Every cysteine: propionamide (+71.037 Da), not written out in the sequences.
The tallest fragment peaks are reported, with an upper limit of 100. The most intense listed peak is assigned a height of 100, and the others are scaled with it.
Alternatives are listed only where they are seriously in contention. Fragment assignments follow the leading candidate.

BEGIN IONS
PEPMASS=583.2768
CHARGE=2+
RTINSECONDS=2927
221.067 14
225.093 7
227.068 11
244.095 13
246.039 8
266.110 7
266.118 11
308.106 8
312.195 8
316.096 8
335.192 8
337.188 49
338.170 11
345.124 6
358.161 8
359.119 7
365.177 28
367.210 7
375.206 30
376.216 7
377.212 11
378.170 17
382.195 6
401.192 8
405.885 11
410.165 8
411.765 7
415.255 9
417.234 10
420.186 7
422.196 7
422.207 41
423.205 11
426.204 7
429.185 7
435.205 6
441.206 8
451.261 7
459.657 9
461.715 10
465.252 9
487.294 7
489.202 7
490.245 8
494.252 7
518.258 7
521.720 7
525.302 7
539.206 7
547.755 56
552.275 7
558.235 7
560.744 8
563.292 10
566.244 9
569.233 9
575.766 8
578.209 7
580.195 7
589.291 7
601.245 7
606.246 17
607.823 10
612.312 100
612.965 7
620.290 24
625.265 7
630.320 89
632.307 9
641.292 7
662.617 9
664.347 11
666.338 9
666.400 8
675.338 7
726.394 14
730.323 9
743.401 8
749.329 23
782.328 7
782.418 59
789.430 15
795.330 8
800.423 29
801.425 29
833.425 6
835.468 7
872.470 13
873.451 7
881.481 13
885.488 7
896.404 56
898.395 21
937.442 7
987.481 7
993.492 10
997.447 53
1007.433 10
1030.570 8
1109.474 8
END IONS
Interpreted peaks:
y3 375.206
y9++ 547.755
y5 620.290
y6 749.329
y7 896.404
y8 997.447
Possible sequences:
#1 APTFEMNPMK, probability 0.99
PTMs: none
Elemental formula: C51H80N12O15S2
Theoretical neutral mass: 1164.5308 Da
Bond coverage: 6 of 9
Residues the ladder does not order: M6-N7, P8-K10

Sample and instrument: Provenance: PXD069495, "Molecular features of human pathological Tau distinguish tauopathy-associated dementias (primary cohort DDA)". The specimen is from Homo sapiens. Sample details: material: cerebral cortex; clinical group: Alzheimer disease; extract: sarkosyl-insoluble fraction. Proteins were proteolysed with trypsin. Instrument used: timsTOF Pro.